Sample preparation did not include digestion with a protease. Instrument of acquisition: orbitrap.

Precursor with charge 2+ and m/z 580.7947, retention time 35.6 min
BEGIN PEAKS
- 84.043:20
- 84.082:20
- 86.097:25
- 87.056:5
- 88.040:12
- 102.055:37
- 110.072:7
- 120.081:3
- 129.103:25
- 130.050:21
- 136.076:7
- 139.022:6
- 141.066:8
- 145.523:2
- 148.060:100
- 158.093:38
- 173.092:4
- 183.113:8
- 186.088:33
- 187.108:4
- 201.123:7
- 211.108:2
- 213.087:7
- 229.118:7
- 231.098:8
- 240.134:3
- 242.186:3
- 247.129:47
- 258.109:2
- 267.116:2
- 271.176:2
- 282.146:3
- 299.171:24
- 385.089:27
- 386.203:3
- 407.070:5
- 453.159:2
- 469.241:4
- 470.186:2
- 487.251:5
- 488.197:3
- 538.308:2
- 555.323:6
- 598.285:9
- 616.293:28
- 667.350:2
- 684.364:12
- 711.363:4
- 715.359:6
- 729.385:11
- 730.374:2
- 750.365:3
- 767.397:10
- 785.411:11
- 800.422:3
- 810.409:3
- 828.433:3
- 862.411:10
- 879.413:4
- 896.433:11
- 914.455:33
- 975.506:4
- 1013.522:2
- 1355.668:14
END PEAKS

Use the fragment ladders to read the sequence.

The 2+ precursor at m/z 580.7947 corresponds to a neutral mass of 1159.575 Da.

y ladder as read from the C-terminus, with water plus a proton (19.018) as the base:
y1 148.060: +129.042 = E
y2 247.129: +99.069 = V
y? 862.411: +615.282 = a stretch of undetermined residues
y? 975.506: +113.095 = L/I
From: last y ion; to: whole peptide (MH+); difference: 185.08 = a gap consistent with A + N, or G + Q

Series: b; read from: N-terminus; start: a proton (1.007):
b2 186.088: +185.081 = a gap consistent with A + N, or G + Q
b3 299.171: +113.083 = L/I
b5 555.323: +256.152 = a gap consistent with K + Q
b6 684.364: +129.041 = E
b7 785.411: +101.047 = T
b8 914.455: +129.044 = E
b9 1013.522: +99.067 = V
(MH+ - H2O) less the final b ion: 129.05 = E

Result: (185.081 Da)L(256.152 Da)ETEVE, incomplete where a mass is shown. Mass does not tell L from I, so L stands for either.

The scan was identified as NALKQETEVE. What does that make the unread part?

The gap of 185.081 is NA, calculated 185.080.
The gap of 256.152 is KQ, calculated 256.154.
Whole peptide: calculated 1159.572 Da, measured 1159.575.

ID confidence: secure, 99%
Fragment assignments: 84.043 imm. E-H2O; 84.082 imm. K-NH3; 86.097 imm. L/I; 87.056 a1; 102.055 imm. E; 130.050 y1-H2O; 148.060 y1; 158.093 a2; 186.088 b2; 213.087 internal ET-H2O; 229.118 y2-H2O; 231.098 internal ET; 242.186 internal LK; 247.129 y2; 258.109 internal QE; 271.176 a3; 282.146 b3-NH3; 299.171 b3; 386.203 internal KQE; 487.251 internal KQET; 488.197 internal QETE; 555.323 b5; 667.350 b6-NH3; 684.364 b6; 767.397 b7-H2O; 785.411 b7; 862.411 y7; 896.433 b8-H2O; 914.455 b8; 975.506 y8; 1013.522 b9